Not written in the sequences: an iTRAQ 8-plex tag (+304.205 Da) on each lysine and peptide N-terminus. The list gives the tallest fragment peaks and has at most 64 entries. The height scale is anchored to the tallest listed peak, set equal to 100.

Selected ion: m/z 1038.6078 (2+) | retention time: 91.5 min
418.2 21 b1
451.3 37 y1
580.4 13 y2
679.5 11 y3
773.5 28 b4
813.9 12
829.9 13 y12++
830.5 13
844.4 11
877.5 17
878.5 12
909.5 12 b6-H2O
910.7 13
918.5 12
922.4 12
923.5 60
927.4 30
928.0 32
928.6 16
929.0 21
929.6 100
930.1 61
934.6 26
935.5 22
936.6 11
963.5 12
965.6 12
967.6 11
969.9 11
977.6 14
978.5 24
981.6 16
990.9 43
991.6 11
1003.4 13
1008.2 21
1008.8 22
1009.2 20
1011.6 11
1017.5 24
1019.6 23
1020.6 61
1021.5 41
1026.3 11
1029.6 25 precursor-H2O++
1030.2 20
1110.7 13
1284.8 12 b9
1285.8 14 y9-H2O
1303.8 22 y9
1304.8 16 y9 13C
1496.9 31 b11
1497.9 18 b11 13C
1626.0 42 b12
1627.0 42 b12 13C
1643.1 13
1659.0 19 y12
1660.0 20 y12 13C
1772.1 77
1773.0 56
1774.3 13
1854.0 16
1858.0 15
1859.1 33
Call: IAQRPGPMELVEK
Confidence: 0.98
Chemical formula: C78[13C]14H158N24[15N]2O25S; Error: -0.6 ppm; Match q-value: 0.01; Stretches of unproven order: A2-R4, P5-E9

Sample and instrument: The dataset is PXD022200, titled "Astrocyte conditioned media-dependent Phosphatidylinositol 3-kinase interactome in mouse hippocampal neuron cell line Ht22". Sample origin: Mus musculus. Conditions of this sample: strain: Ht22; material: cells; extract: PI3K p85 immunoprecipitate; mixed channels: astrocyte conditioned media x3, cell-free media x3, blocking-peptide negative control. The peptides result from digestion with trypsin. Instrument: Orbitrap Fusion (fragmentation by CID). Low-resolution MS/MS; allow 0.5 m/z on fragment masses.